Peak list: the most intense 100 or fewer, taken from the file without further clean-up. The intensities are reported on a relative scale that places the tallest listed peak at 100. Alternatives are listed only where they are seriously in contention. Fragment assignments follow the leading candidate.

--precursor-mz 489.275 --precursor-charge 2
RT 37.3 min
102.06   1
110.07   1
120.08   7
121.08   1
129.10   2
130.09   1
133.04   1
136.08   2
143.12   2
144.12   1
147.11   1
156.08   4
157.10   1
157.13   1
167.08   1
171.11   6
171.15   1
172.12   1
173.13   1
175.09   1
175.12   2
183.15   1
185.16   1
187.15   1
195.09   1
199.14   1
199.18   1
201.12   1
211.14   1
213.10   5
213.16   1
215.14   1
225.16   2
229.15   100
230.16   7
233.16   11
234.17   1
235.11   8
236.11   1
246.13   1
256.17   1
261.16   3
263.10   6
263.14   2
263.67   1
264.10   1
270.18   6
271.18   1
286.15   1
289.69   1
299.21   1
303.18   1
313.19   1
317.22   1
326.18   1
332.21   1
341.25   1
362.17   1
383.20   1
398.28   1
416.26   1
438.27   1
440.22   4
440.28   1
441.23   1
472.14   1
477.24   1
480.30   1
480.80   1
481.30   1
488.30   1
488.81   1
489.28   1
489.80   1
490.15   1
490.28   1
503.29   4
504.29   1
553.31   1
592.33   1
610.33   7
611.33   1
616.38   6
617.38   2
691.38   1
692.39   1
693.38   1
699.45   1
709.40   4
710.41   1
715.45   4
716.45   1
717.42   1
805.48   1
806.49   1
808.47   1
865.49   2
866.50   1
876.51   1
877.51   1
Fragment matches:
mz,ion
175.12,y1
303.18,y2
416.26,y3
503.29,y4
616.38,y5
715.45,y6
263.10,b2
362.17,b3
286.15,y2-NH3
235.11,a2
120.08,immonium F
121.08,immonium F iso1
236.11,a2 iso1
264.10,b2 iso1
504.29,y4 iso1
617.38,y5 iso1
716.45,y6 iso1
Likeliest peptide: DFVLSIQR
P(correct): 0.85
Other contenders: none found
Modifications: none | Intensity explained: 17% | Precursor neutral mass: 976.535 Da | Order taken from the database: D1-F2

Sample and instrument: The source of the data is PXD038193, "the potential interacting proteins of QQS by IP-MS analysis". In terms of species, the sample is from Arabidopsis thaliana. Sample details: material: anthers; time: flower stage 12-15; genotype: QQS overexpression (35S:QQS-GFP); extract: anti-GFP immunoprecipitation. Digested with trypsin. Fragmentation: HCD; instrument: LTQ.